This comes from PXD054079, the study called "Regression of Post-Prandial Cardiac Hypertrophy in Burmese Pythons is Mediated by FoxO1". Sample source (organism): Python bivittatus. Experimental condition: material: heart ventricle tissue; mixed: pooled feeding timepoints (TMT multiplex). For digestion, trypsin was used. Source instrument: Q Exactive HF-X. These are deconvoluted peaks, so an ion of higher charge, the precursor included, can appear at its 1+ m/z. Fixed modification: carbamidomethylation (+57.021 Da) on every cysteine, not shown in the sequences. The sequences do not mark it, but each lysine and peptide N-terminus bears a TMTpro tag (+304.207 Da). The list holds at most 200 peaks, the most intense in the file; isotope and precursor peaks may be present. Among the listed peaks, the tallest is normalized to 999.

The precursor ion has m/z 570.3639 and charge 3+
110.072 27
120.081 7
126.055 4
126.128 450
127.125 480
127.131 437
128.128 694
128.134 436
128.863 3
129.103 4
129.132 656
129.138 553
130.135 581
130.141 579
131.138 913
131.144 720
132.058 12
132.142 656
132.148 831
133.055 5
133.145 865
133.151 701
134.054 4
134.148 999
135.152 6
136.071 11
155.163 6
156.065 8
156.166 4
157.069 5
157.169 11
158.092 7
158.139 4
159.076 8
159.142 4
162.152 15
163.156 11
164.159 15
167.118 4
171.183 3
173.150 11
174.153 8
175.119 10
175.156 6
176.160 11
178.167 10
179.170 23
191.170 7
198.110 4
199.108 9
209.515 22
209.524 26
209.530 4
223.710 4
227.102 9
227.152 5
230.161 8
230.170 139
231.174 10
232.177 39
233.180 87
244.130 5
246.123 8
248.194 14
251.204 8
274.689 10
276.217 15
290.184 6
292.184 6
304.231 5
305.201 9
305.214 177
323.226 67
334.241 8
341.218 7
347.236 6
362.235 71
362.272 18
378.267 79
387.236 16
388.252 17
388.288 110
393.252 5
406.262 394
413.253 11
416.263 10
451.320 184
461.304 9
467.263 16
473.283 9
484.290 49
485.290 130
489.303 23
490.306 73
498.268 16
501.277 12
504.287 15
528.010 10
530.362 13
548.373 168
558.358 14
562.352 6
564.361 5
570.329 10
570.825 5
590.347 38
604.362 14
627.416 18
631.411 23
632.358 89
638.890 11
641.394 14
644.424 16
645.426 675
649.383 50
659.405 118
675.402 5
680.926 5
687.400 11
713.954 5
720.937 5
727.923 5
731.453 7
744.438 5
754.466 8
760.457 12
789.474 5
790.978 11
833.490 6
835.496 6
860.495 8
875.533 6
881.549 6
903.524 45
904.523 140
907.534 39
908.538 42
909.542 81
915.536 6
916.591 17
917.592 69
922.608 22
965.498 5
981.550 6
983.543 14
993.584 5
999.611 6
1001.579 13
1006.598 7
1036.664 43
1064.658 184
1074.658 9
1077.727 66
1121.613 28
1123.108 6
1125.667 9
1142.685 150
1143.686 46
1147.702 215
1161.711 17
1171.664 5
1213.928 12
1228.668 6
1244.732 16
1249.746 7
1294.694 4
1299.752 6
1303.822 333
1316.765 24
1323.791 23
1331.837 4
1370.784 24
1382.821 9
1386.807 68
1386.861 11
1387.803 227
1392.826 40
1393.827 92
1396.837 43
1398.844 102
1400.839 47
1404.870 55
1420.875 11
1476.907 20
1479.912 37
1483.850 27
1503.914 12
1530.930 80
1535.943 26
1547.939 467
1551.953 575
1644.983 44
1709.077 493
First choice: TPEKPPK (confidence 0.95)
Molecular formula: C60[13C]21H136N12[15N]6O20; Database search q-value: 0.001; Source protein: Charged multivesicular body protein 3 isoform X2 (LOC103048383, A0A9F5MWU0); Protein positions: 7-13; Species: Python bivittatus; Precursor neutral mass: 1708.070 Da; Residues whose order the peaks leave open: P2-E3
Ion assignments: 126.128 -> tag reporter, 127.125 -> tag reporter, 127.131 -> tag reporter, 128.128 -> tag reporter, 128.134 -> tag reporter, 129.132 -> tag reporter, 129.138 -> tag reporter, 130.135 -> tag reporter, 130.141 -> tag reporter, 131.138 -> tag reporter, 131.144 -> tag reporter, 132.142 -> tag reporter, 132.148 -> tag reporter, 133.145 -> tag reporter, 133.151 -> tag reporter, 134.148 -> tag reporter, 135.152 -> tag reporter, 274.689 -> y2(2+), 305.214 -> cleaved tag, 378.267 -> a1, 406.262 -> b1, 451.320 -> y1, 530.362 -> y2-H2O, 548.373 -> y2, 564.361 -> prec-H2O(3+), 604.362 -> a3, 627.416 -> y3-H2O, 632.358 -> b3, 641.394 -> internal-PEK-H2O, 645.426 -> y3, 659.405 -> internal-PEK, 1036.664 -> a4, 1064.658 -> b4, 1077.727 -> y4, 1161.711 -> b5, 1303.822 -> y6, 1709.077 -> prec